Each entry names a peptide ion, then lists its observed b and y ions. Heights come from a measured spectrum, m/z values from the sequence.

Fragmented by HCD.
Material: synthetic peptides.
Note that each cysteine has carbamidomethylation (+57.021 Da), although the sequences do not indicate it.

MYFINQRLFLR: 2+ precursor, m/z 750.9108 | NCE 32
(1326.703;28) b10
(1213.619;11) b9
(1066.550;6) b8
(1059.642;5) y8
(953.466;10) b7
(946.558;6) y7
(685.391;8) y10^2+
(603.859;14) y9^2+
(555.264;3) b4
(548.355;18) y4
(530.325;10) y8^2+
(477.237;4) b7^2+
(473.783;5) y7^2+
(442.180;54) b3
(435.271;13) y3
(416.761;7) y6^2+
(352.732;4) y5^2+
(295.111;95) b2
(288.203;11) y2
(175.119;100) y1

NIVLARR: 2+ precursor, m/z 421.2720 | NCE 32
(667.425;12) b6
(614.410;62) y5
(515.341;56) y4
(402.257;24) y3
(364.250;14) y6^2+
(327.203;27) b3
(307.708;42) y5^2+
(258.174;8) y4^2+
(228.134;91) b2
(175.119;100) y1

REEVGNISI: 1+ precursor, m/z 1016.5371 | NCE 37
(885.442;71) b8
(798.410;56) b7
(685.326;100) b6
(571.283;59) b5
(514.262;32) b4
(415.194;85) b3
(286.151;76) b2

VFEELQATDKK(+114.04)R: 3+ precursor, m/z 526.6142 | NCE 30
(1202.649;1) y9
(1073.606;4) y8
(960.522;12) y7
(832.464;23) y6
(761.426;15) y5
(739.884;70) y11^2+
(666.349;100) y10^2+
(660.379;7) y4
(601.828;31) y9^2+
(545.352;7) y3
(537.307;24) y8^2+
(480.765;9) y7^2+
(416.735;4) y6^2+
(381.217;1) y5^2+
(376.187;2) b3
(273.180;1) y3^2+
(247.144;17) b2
(175.119;5) y1

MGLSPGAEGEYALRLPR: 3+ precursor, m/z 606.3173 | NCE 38
(1074.605;3) y9
(888.541;3) y7
(843.452;18) y16^2+
(814.941;4) y15^2+
(758.399;31) y14^2+
(725.478;2) y6
(714.883;100) y13^2+
(666.357;60) y12^2+
(637.846;16) y11^2+
(602.328;11) y10^2+
(537.806;27) y9^2+
(444.774;13) y7^2+
(389.185;4) b4
(385.256;6) y3
(302.153;13) b3
(272.172;9) y2
(189.069;27) b2
(175.119;16) y1

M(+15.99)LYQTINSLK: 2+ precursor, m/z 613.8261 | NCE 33
(1079.609;15) y9
(966.525;100) y8
(803.462;47) y7
(675.404;58) y6
(653.296;5) b5
(574.356;25) y5
(461.272;36) y4
(424.190;45) b3
(347.229;20) y3
(261.127;47) b2
(260.197;19) y2
(147.113;52) y1

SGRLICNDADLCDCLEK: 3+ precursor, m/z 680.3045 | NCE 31
(1352.546;2) y11
(1238.503;5) y10
(1215.579;7) b11
(1123.476;19) y9
(1102.495;52) b10
(1052.439;58) y8
(987.468;10) b9
(937.412;40) y7
(916.431;36) b8
(824.328;100) y6
(801.404;14) b7
(687.361;30) b6
(664.297;42) y5
(551.751;12) b10^2+
(549.270;25) y4
(527.330;85) b5
(526.723;1) y8^2+
(494.237;7) b9^2+
(469.210;9) y7^2+
(458.719;44) b8^2+
(414.246;15) b4
(412.667;11) y6^2+
(401.205;6) b7^2+
(389.239;10) y3
(344.184;8) b6^2+
(301.162;12) b3
(276.155;14) y2
(264.169;1) b5^2+
(147.113;15) y1
(145.061;1) b2

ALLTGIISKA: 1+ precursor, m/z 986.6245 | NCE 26
(915.587;4) y9
(897.577;12) b9
(802.503;14) y8
(769.482;16) b8
(689.419;23) y7
(682.450;36) b7
(588.372;17) y6
(569.366;100) b6
(531.350;6) y5
(456.282;47) b5
(418.266;26) y4
(399.260;8) b4
(305.182;9) y3
(298.213;6) b3
(218.150;3) y2

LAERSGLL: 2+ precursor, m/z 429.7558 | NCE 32
(745.420;100) y7
(727.410;35) b7
(674.383;66) y6
(614.326;37) b6
(557.304;2) b5
(545.341;10) y5
(470.272;5) b4
(245.186;2) y2
(185.128;12) b2
(132.102;23) y1